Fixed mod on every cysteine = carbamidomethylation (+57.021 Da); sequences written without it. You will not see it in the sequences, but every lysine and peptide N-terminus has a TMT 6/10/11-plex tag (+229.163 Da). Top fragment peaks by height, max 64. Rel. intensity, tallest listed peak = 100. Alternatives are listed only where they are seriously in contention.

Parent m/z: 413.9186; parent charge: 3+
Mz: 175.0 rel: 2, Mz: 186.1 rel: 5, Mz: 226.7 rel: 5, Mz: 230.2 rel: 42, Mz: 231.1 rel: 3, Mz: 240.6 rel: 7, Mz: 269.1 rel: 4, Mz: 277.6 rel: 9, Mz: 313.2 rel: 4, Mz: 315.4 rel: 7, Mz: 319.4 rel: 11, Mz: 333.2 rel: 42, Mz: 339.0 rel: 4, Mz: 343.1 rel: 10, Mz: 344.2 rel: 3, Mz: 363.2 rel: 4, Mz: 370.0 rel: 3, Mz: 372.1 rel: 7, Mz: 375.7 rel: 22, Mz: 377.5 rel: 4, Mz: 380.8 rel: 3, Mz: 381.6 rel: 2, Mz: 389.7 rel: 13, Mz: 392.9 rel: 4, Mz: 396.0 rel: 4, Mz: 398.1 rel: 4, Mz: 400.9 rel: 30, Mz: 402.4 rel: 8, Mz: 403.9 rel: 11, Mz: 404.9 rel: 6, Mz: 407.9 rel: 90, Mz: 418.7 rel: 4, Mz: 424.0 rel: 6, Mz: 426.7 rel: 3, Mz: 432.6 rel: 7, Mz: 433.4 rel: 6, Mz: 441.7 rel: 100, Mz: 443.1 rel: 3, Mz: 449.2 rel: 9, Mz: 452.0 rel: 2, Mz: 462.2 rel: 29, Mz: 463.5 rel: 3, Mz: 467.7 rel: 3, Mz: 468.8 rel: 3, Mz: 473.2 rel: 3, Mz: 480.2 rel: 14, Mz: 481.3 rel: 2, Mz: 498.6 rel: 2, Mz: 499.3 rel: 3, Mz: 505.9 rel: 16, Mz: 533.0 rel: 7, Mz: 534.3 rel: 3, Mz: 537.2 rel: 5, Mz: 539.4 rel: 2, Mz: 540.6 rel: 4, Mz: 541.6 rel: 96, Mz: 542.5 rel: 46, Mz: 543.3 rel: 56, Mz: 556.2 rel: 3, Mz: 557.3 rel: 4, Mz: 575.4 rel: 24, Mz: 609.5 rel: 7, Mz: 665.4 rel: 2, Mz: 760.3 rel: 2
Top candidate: LHGQLSSLR (0.98)
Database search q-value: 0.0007 | Order taken from the database: S6-L8
Fragment ions: y1 175.0, y4 462.2, y5 575.4, y7 760.3, y8++ 449.2, b1 343.1, b2 480.2, b3 537.2, b4 665.4, b4++ 333.2, b5++ 389.7, prec-H2O+++ 407.9, b2 13C 481.3

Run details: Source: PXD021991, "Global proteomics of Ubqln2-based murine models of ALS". Species in the dataset: Homo sapiens and Mus musculus. Sample details: material: hippocampus; tmt channels: Ubqln2 knockout and wild type littermates mixed; method: TMT10-plex SPS-MS3, Orbitrap Fusion; fraction: 12. Enzyme: trypsin. Ion dissociation was performed by CID. Low-resolution MS/MS; allow 0.5 m/z on fragment masses.